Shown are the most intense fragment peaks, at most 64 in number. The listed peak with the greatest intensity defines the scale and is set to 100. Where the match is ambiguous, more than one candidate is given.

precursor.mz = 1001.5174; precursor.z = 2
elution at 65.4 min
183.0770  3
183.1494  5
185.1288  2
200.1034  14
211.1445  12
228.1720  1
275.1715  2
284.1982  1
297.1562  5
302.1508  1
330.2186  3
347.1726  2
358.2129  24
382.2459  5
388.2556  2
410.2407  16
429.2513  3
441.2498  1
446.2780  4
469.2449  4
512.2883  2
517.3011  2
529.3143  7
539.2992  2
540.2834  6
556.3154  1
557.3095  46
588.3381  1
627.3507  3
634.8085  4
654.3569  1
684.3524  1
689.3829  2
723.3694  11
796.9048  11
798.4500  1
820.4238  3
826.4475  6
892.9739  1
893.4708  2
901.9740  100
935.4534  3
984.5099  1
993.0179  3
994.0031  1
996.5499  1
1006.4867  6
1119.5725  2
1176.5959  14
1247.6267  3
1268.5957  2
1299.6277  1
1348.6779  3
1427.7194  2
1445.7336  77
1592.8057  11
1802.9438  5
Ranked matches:
  AQPLFPTAGLADMTAELQK | very high
Elemental formula: C89H144N22O28S
Theoretical neutral mass: 2001.0241 Da
Mass error: -1.9 ppm
Explained intensity: 93%
Order taken from the database: A1-Q2, Q18-K19
What each peak is:
b2-NH3 183.0770
int. PL-CO 183.1494
int. LA 185.1288
b2 200.1034
int. PL 211.1445
y2 275.1715
b3 297.1562
int. PLF 358.2129
a4 382.2459
y3 388.2556
b4 410.2407
y4 517.3011
a5 529.3143
b5-H2O 539.2992
b5-NH3 540.2834
int. PLFPT 556.3154
b5 557.3095
y5 588.3381
int. PLFPTA 627.3507
b6 654.3569
y6 689.3829
y14++ 723.3694
y15++ 796.9048
a8 798.4500
y7 820.4238
b8 826.4475
y17-H2O++ 892.9739
y17-H2O++ isotope 893.4708
y17++ 901.9740
y8 935.4534
parent-NH3++ 993.0179
b10 996.5499
y9 1006.4867
y10 1119.5725
y11 1176.5959
y12 1247.6267
y13 1348.6779
y14-H2O 1427.7194
y14 1445.7336
y15 1592.8057
y17 1802.9438

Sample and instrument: organism=Homo sapiens. For these spectra the fragmentation method was HCD.